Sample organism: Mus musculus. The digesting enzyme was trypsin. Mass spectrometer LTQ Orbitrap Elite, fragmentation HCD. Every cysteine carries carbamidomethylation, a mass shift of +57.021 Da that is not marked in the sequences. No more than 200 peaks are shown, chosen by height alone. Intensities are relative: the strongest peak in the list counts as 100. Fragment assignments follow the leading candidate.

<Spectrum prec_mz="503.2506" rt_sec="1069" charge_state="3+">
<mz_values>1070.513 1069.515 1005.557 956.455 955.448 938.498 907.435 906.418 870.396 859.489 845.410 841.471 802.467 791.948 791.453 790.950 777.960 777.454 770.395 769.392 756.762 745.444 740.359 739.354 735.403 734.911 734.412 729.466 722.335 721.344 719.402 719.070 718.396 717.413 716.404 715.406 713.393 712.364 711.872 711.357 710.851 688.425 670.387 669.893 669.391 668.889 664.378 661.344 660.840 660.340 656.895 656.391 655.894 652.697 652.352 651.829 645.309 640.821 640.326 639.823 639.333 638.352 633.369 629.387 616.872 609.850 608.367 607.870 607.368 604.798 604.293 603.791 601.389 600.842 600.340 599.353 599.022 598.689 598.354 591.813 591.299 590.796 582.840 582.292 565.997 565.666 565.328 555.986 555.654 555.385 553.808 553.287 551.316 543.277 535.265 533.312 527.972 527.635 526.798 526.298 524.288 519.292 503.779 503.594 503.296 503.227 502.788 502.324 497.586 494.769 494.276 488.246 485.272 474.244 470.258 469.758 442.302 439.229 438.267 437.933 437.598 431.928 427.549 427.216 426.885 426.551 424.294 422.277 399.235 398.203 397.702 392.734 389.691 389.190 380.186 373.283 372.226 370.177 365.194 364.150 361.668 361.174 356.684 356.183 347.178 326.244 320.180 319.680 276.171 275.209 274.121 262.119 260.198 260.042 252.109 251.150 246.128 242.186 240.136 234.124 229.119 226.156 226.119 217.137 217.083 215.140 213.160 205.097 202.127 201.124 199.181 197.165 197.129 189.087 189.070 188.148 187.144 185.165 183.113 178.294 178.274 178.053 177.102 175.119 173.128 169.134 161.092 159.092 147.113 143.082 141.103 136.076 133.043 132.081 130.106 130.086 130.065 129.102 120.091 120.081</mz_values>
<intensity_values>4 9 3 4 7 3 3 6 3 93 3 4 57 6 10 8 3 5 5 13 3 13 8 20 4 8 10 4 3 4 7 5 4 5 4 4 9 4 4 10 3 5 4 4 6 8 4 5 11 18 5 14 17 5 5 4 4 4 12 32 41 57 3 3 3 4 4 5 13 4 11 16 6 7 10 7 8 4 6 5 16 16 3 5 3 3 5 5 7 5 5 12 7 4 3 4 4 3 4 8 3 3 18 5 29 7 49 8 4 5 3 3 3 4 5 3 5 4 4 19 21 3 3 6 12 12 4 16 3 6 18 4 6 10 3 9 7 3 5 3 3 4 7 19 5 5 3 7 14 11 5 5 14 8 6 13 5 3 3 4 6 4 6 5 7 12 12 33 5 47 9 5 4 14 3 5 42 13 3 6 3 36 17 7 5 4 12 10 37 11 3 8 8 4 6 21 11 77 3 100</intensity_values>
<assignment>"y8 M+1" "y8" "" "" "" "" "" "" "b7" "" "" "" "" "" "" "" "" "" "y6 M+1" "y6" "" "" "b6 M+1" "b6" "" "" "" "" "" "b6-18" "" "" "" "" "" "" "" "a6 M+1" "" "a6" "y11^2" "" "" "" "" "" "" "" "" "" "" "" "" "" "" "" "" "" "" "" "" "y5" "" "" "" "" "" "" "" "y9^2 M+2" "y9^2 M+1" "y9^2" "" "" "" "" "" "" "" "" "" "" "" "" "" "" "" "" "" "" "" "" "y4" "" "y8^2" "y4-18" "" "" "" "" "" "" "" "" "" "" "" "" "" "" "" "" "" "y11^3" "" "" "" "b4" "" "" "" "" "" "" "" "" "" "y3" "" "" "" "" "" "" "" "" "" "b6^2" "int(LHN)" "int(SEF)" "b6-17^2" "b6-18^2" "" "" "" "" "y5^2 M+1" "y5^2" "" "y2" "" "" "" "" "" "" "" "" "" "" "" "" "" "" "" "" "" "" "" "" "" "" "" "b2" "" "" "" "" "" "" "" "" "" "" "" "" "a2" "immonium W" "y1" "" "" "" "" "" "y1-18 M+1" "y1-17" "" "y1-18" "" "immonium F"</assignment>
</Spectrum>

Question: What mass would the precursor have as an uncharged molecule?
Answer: M = (m/z − 1.00728) × 3 = 1506.730 Da.

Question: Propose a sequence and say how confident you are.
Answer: STLHNWMSEFKK (99%)